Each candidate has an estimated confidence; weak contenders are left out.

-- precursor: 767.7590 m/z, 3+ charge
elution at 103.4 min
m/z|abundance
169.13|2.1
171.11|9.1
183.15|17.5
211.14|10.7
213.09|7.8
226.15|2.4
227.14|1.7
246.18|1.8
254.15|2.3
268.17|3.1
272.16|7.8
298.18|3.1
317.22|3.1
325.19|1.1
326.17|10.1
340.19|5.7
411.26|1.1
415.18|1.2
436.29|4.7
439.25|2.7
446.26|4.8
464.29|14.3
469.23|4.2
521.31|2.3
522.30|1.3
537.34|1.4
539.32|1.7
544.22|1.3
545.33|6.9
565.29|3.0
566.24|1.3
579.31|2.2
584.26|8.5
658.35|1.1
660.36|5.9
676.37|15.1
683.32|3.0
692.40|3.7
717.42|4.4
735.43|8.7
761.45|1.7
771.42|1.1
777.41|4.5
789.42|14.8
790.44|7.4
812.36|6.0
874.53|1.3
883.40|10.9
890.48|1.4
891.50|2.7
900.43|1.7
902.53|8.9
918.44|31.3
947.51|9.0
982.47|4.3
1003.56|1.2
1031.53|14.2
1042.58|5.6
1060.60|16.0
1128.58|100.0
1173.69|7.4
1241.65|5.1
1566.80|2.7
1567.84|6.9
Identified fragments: 246.18 [y2+ +VK]; 317.22 [y3+ +A]; 446.26 [y4+ +E]; 545.33 [y5+ +V]; 660.36 [y6+ +D]; 918.44 [y8+ +EE]; 1031.53 [y9+ +L]; 1128.58 [y10+ +P]; 1241.65 [y11+ +L]; 1566.80 [y14+ +PDI]; 171.11 [b2+ +GI]; 272.16 [b3+ +T]; 539.32 [b6+ +PLG]; 735.43 [b8+ +PV]; 947.51 [b10+ +PD]; 1060.60 [b11+ +I]; 1173.69 [b12+ +L]; 900.43 [y8-H2O+]; 254.15 [b3-H2O+]; 464.29 [b5-H2O+]; 521.31 [b6-H2O+]; 717.42 [b8-H2O+]; 1042.58 [b11-H2O+]; 183.15 [internal PL-CO]; 211.14 [internal PL]; 213.09 [internal PD]; 268.17 [internal PLG]; 326.17 [internal PDI]; 340.19 [internal PLE]; 415.18 [internal DVEA]; 439.25 [internal PDIL]; 469.23 [internal PLEE]; 584.26 [internal PLEED]; 683.32 [internal PLEEDV]
Hits:
#1 GITPLGPVPDILPLEEDVEAVK, 0.99
Calculated mass: 2300.2515 Da | Explained intensity: 74% | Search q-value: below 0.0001 | Protein's organism: Sordaria macrospora | Measured neutral mass: 2300.255 Da | Stretches of unproven order: G1-I2, P4-G6, P7-V8, P9-D10, V21-K22

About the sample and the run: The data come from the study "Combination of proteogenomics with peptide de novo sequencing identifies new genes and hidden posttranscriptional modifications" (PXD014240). The sample under study is from Sordaria macrospora. Conditions of this sample: strain: R19027 (wild type); genotype: wild type; genome: PRJNA391581; material: mycelium; time: 7 days; medium: BMM liquid medium; method: trypsin digestion, pH 8. Protease used: trypsin.